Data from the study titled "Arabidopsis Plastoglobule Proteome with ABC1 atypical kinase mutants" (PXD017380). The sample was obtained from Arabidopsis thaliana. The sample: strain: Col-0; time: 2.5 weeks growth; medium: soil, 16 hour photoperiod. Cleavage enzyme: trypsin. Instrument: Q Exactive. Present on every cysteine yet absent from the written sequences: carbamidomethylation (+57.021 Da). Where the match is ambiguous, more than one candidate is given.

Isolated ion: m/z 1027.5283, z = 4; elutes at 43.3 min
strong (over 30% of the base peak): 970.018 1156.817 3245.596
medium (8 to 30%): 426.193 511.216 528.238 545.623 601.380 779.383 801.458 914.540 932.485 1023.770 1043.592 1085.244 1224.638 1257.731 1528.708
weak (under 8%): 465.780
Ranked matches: {"IGNNEITILVNDAEKNSDIDPQEAQQTLEIAEANLRK": "possible, 60%"}
Measured neutral mass: 4106.084 Da
Matched peaks: b5-NH3 at 511.216, b5 at 528.238, y5 at 601.380, y7 at 801.458, y8 at 914.540, y17^2 at 970.018, y9 at 1043.592, y11 at 1257.731